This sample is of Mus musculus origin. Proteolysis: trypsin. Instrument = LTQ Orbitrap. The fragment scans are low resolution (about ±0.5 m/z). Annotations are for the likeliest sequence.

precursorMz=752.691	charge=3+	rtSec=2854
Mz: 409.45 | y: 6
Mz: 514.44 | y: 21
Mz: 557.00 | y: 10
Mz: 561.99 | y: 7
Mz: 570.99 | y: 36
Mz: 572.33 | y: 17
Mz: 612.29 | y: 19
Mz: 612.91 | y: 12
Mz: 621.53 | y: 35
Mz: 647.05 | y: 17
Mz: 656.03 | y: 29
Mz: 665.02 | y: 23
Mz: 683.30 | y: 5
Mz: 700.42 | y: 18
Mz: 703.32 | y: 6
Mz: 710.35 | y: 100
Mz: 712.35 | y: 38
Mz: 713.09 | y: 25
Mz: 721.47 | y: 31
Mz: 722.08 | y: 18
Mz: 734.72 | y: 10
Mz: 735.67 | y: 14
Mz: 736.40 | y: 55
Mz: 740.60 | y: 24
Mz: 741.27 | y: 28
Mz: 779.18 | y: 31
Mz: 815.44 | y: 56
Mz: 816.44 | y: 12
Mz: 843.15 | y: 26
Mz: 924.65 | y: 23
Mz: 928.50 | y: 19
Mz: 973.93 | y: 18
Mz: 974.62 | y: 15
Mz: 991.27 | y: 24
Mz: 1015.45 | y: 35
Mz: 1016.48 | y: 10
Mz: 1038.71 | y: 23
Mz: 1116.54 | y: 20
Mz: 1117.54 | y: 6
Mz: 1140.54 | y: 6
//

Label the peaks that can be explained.
409.45 is y3 | 572.33 is y4 | 700.42 is y5 | 815.44 is y6 | 928.50 is y7 | 1015.45 is y8 | 1116.54 is y9 | 991.27 is y17 2+ | 514.44 is b9 2+ | 1140.54 is b10 | 570.99 is b10 2+ | 621.53 is b11 2+ | 665.02 is b12 2+ | 721.47 is b13 2+ | 779.18 is b14 2+ | 843.15 is b15 2+ | 924.65 is b16 2+ | 973.93 is b17 2+ | 1038.71 is b18 2+ | 683.30 is y5-NH3 | 561.99 is b10-H2O 2+ | 612.29 is b11-H2O 2+ | 656.03 is b12-H2O 2+ | 712.35 is b13-H2O 2+ | 816.44 is y6 iso1 | 1016.48 is y8 iso1 | 1117.54 is y9 iso1

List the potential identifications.
FQSSHHSTDITSLDQYVER[Label:13C(6)]
Est. probability: 99%
Not ruled out: nothing close

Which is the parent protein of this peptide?
Endoplasmin (Hsp90b1, P08113), residues 512 to 530.